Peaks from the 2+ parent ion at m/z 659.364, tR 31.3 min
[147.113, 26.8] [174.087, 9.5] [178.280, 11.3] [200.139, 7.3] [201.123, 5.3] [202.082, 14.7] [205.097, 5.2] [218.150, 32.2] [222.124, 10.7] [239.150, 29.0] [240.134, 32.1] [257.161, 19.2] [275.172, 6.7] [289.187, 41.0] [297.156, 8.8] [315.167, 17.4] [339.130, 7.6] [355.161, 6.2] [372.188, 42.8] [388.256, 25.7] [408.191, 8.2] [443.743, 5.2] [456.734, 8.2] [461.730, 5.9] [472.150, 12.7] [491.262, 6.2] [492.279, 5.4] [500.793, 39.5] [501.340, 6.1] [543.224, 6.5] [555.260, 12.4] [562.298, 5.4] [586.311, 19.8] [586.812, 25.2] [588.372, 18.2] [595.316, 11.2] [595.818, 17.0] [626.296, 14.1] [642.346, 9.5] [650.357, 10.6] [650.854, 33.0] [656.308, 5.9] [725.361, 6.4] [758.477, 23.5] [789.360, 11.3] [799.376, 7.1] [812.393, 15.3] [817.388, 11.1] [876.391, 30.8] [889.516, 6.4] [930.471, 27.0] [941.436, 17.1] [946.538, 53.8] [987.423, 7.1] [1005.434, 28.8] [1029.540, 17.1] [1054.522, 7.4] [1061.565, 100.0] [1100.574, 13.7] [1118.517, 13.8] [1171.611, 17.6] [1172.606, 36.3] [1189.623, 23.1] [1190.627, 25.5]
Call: KQN[+0.9840]GMGLSIVAAK
Chance of being right: 99%
Chemical formula: C56H100N16O18S
Calculated monoisotopic mass: 1316.7122 Da
Bond coverage: 11 of 12
Order not shown by the fragments: G6-L7
Fragment matches:
[147.113, 26.8] [y1] [174.087, 9.5] [?] [178.280, 11.3] [?] [200.139, 7.3] [y2-18] [201.123, 5.3] [y2-17] [202.082, 14.7] [?] [205.097, 5.2] [?] [218.150, 32.2] [y2] [222.124, 10.7] [?] [239.150, 29.0] [b2-18] [240.134, 32.1] [b2-17] [257.161, 19.2] [b2] [275.172, 6.7] [?] [289.187, 41.0] [y3] [297.156, 8.8] [?] [315.167, 17.4] [?] [339.130, 7.6] [?] [355.161, 6.2] [b3-17] [372.188, 42.8] [b3] [388.256, 25.7] [y4] [408.191, 8.2] [?] [443.743, 5.2] [?] [456.734, 8.2] [b9-18(2+)] [461.730, 5.9] [?] [472.150, 12.7] [?] [491.262, 6.2] [?] [492.279, 5.4] [?] [500.793, 39.5] [?] [501.340, 6.1] [y5] [543.224, 6.5] [b5-17] [555.260, 12.4] [?] [562.298, 5.4] [?] [586.311, 19.8] [b12(2+)] [586.812, 25.2] [b12(2+) isotope] [588.372, 18.2] [y6] [595.316, 11.2] [y12(2+)] [595.818, 17.0] [?] [626.296, 14.1] [?] [642.346, 9.5] [?] [650.357, 10.6] [prec-18(2+)] [650.854, 33.0] [prec-17(2+)] [656.308, 5.9] [?] [725.361, 6.4] [?] [758.477, 23.5] [y8] [789.360, 11.3] [?] [799.376, 7.1] [b8-18] [812.393, 15.3] [?] [817.388, 11.1] [b8] [876.391, 30.8] [?] [889.516, 6.4] [y9] [930.471, 27.0] [b9] [941.436, 17.1] [?] [946.538, 53.8] [y10] [987.423, 7.1] [?] [1005.434, 28.8] [?] [1029.540, 17.1] [b10] [1054.522, 7.4] [?] [1061.565, 100.0] [y11] [1100.574, 13.7] [b11] [1118.517, 13.8] [?] [1171.611, 17.6] [b12] [1172.606, 36.3] [y12-17] [1189.623, 23.1] [y12] [1190.627, 25.5] [y12 isotope]

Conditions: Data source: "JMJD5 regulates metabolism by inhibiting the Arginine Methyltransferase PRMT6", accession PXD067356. Species in the dataset: Homo sapiens and Mus musculus. Sample details: genotype: JMJD5 catalytically dead mutant. Protease: trypsin. Spectra were acquired by HCD fragmentation; the instrument was Orbitrap Fusion Lumos.